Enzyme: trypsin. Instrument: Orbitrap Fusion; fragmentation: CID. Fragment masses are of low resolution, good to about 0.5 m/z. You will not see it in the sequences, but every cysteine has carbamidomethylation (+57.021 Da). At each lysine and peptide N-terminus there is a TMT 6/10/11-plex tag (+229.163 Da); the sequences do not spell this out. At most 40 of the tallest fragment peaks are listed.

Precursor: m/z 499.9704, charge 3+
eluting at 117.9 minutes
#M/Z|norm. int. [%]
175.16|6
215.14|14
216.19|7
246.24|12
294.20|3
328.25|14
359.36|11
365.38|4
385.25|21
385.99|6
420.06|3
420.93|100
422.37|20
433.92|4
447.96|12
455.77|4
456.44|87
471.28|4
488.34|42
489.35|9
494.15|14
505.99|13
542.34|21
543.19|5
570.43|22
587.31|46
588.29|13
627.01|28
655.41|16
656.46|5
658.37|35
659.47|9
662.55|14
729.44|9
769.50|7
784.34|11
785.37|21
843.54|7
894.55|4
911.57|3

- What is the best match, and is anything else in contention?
  GIAAINAAVELAR
ID confidence: confident
Could also be: none close

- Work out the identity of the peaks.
  y1 at 175.16 | y2 at 246.24 | y3 at 359.36 | y4 at 488.34 | y5 at 587.31 | y5 2+ at 294.20 | y6 at 658.37 | y7 at 729.44 | y7 2+ at 365.38 | y8 at 843.54 | y8 2+ at 422.37 | b4 at 542.34 | b5 at 655.41 | b5 2+ at 328.25 | b6 at 769.50 | b6 2+ at 385.25 | b7 2+ at 420.93 | b8 at 911.57 | b8 2+ at 456.44 | b9 2+ at 505.99 | b10 2+ at 570.43 | b11 2+ at 627.01 | b12 2+ at 662.55 | b8-NH3 at 894.55 | prec-H2O 3+ at 494.15 | y4 M+1 at 489.35 | b4 M+1 at 543.19 | y5 M+1 at 588.29 | b5 M+1 at 656.46 | y6 M+1 at 659.47

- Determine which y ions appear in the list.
  y1, y2, y3, y4, y5, y6, y7 and y8.